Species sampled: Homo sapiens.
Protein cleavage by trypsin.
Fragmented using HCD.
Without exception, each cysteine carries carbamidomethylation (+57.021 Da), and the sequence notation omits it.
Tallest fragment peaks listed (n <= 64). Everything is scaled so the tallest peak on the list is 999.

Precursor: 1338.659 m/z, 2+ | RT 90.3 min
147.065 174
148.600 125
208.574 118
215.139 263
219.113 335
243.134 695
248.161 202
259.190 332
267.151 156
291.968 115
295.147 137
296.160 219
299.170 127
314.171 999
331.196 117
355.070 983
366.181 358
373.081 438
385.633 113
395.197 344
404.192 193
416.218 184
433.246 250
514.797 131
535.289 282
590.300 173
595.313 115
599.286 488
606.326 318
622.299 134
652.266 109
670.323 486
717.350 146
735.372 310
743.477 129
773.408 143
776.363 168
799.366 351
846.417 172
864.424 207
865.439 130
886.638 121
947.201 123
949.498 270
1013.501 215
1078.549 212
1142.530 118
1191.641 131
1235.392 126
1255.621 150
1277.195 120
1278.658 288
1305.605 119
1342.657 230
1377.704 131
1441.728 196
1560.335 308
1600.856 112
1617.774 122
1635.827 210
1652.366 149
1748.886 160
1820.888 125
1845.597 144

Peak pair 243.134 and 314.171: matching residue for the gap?
The two peaks differ by 71.037; this matches alanine (A), residue mass 71.037.

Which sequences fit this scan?
ELAFFANALEEVSIETIEAGFM(+15.99)TK 99%

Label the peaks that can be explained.
y2 248.16, y3 395.20, y5 599.29, y6 670.32, y7 799.37, y9 1013.50, y10 1142.53, y11 1255.62, y12 1342.66, y13 1441.73, b2 243.13, b3 314.17, b8 864.42, y3-CH4SO 331.20, y5-CH4SO 535.29, y6-CH4SO 606.33, y7-CH4SO 735.37, y9-CH4SO 949.50, y10-CH4SO 1078.55, y12-CH4SO 1278.66, y16-CH4SO 1748.89, b3-H2O 296.16, b5-H2O 590.30, b7-NH3 776.36, b8-H2O 846.42, a2 215.14, int. NAL 299.17, int. AFF 366.18, int. FANA 404.19

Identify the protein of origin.
Isocitrate dehydrogenase [NADP] cytoplasmic (IDH1, O75874), residues 351 to 374.

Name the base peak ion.
The ion at m/z 314.171 is b3, corresponding to the first 3 residues (ELA), charge 1+.

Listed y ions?
y2, y3, y5, y6, y7, y9, y10, y11, y12 and y13.

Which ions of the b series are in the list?
b2, b3 and b8.